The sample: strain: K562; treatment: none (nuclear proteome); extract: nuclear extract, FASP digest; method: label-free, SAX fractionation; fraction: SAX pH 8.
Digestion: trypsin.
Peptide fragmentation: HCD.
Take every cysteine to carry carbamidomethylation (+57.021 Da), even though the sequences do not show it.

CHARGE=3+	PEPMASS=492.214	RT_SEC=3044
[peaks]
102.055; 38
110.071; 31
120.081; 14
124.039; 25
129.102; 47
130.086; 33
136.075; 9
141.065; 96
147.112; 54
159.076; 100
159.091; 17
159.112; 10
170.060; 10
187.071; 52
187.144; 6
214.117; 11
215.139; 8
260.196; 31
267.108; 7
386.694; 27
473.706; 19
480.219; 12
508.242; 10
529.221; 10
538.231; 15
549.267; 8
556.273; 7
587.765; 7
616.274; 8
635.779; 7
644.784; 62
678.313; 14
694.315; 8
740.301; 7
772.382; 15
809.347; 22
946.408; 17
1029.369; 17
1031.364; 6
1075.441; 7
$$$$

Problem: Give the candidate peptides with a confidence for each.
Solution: GEGGVEHMECEIK
Chance of being right: 0.99
Alternatives: none close

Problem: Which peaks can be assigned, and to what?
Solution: 102.055 is imm. E, 110.071 is imm. H, 129.102 is y1-H2O, 130.086 is y1-NH3, 147.112 is y1, 159.076 is a2, 187.071 is b2, 214.117 is internal GGV, 260.196 is y2, 267.108 is internal EH, 473.706 is y7^2, 529.221 is b6, 538.231 is y8^2, 549.267 is y4, 587.765 is y9^2, 616.274 is y10^2, 635.779 is y11-H2O^2, 644.784 is y11^2, 678.313 is y5, 809.347 is y6, 946.408 is y7, 1075.441 is y8

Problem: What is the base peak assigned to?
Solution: The m/z 159.076 peak is a2, meaning the first 2 residues (GE), charge 1+, minus CO.